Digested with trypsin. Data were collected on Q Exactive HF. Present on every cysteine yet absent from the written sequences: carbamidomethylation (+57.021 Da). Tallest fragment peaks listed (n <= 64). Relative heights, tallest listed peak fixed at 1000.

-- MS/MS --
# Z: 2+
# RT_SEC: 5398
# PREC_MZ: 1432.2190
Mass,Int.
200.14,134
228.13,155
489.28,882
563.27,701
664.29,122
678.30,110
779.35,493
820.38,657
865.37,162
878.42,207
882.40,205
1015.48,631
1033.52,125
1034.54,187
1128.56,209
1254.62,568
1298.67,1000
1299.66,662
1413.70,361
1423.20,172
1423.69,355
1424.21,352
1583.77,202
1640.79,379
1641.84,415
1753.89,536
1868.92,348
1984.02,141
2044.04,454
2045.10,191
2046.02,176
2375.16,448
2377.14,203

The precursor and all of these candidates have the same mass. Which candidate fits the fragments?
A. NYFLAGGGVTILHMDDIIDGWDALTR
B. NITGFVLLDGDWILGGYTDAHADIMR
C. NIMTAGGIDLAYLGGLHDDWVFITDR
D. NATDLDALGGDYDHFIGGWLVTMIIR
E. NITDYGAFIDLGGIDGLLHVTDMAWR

E; NITDYGAFIDLGGIDGLLHVTDMAWR. Tally of matched b and y ions: 1 for A, 1 for B, 1 for C, 0 for D and 15 for E.

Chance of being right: 90%
Interpreted peaks:
200.14 a2
228.13 b2
563.27 y4
664.29 b6
678.30 y5
779.35 y6
865.37 b8-NH3
878.42 y7
882.40 b8
1015.48 y8
1034.54 b20-NH3++
1128.56 y9
1298.67 y11
1413.70 y12
1423.20 prec-H2O++
1423.69 prec-NH3++
1583.77 y14
1640.79 y15
1753.89 y16
1868.92 y17